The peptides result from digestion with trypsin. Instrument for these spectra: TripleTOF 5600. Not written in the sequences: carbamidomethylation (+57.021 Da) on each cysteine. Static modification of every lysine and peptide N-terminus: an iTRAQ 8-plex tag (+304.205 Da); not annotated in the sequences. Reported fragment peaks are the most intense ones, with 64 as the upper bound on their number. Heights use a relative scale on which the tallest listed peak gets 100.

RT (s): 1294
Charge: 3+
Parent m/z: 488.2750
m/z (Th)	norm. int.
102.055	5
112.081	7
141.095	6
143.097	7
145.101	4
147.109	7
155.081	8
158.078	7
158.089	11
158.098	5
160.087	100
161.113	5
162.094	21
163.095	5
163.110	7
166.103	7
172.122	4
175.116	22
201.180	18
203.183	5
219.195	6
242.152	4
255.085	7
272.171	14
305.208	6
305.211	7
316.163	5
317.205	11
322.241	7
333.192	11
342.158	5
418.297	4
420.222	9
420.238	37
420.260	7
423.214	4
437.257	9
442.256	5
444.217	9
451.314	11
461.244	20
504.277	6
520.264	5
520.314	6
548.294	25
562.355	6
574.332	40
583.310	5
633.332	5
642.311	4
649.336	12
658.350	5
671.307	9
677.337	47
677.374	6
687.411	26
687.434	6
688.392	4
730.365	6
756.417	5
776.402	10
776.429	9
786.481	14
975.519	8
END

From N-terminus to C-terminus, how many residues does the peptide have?
Residues: 10.

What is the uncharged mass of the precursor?
Mass (neutral) 1461.803 Da, computed as (m/z − 1.00728) × 3.

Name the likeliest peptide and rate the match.
#1 DQEVLLQTGR | confident, 99%

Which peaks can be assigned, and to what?
imm E 102.055, y1-NH3 158.089, y1 175.116, intact tag 305.211, y3-NH3 316.163, y3 333.192, b1 420.238, y4-NH3 444.217, y4 461.244, b2 548.294, y5 574.332, a3 649.336, b3 677.337, y6 687.411, b4 776.402, y7 786.481

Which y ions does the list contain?
y1, y3, y4, y5, y6 and y7.

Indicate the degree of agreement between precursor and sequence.
The calculated value is m/z 488.2771, and the resulting error is -4.3 ppm.